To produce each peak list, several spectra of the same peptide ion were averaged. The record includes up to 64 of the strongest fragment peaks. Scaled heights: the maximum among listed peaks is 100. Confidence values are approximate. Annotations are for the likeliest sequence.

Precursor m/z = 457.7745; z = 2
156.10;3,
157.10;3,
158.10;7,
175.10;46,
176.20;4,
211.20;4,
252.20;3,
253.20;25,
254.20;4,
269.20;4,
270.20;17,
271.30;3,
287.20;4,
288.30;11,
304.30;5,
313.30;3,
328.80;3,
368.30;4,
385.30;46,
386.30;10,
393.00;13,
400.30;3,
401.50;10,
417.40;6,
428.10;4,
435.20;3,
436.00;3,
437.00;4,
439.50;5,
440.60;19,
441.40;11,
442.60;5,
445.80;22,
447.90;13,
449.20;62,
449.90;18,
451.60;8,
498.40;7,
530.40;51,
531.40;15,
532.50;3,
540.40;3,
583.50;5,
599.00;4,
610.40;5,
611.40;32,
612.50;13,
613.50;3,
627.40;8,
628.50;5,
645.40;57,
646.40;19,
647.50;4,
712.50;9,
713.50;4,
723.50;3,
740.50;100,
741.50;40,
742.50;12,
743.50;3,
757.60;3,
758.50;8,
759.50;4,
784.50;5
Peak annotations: 158.10 [y1-NH3]; 175.10 [y1]; 252.20 [b2-H2O]; 253.20 [b2-NH3]; 270.20 [b2]; 287.20 [y2-NH3]; 304.30 [y2]; 368.30 [b3-NH3]; 385.30 [b3]; 386.30 [b3 iso1]; 400.30 [y3-NH3]; 401.50 [y6 2+]; 417.40 [y3]; 449.20 [precursor-H2O 2+]; 498.40 [b4]; 530.40 [y4]; 531.40 [y4 iso1]; 611.40 [b5]; 612.50 [b5 iso1]; 627.40 [y5-H2O]; 645.40 [y5]; 646.40 [y5 iso1]; 712.50 [a6]; 723.50 [b6-NH3]; 740.50 [b6]; 741.50 [b6 iso1]; 784.50 [y6-NH3]
First choice: IRDLLER (near certain, 99%)
PTMs: none | Molecular formula: C39H71N13O12 | Theoretical neutral mass: 913.5345 Da | Explained intensity: 72% | Bond coverage: 6 of 6 | Stretches of unproven order: none

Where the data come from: This sample is of Gallus gallus origin. These are CID spectra. Expect fragment mass errors of up to 0.5 m/z.